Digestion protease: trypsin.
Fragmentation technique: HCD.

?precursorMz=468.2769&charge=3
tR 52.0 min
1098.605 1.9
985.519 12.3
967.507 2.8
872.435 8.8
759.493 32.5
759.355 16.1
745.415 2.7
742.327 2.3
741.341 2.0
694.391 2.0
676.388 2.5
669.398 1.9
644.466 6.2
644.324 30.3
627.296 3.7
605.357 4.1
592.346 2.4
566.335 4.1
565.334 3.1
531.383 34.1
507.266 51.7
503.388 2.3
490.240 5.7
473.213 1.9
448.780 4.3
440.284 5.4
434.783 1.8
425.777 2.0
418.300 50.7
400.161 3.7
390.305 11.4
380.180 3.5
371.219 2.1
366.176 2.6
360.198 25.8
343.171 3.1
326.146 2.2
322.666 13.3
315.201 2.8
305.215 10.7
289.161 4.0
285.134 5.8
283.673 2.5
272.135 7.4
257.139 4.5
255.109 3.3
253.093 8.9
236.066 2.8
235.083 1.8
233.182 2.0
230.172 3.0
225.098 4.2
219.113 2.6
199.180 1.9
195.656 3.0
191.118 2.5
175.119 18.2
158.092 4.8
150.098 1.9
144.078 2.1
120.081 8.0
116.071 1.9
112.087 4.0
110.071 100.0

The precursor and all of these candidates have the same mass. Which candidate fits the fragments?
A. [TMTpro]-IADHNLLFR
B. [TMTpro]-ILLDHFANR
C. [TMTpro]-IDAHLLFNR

Answer: B
Matched b and y ions per candidate: 4 for A, 15 for B and 5 for C.

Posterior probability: 85%
Runners-up: [TMTpro]-LLLDHFANR (10%)
What each peak is for the leading candidate:
175.12  y1
289.16  y2
360.20  y3
507.27  y4
644.32  y5
322.67  y5^2+
759.36  y6
380.18  y6^2+
872.44  y7
985.52  y8
418.30  b1
531.38  b2
644.47  b3
759.49  b4
448.78  b5^2+
158.09  y1-NH3
272.14  y2-NH3
343.17  y3-NH3
490.24  y4-NH3
627.30  y5-NH3
741.34  y6-H2O
742.33  y6-NH3
967.51  y8-H2O
390.31  a1
503.39  a2
191.12  internal FA-CO
219.11  internal FA
225.10  internal DH-CO
253.09  internal DH
257.14  internal HF-CO
285.13  internal HF
366.18  internal LDH
400.16  internal DHF
110.07  H immonium
112.09  R-NH3 immonium
120.08  F immonium
305.22  intact tag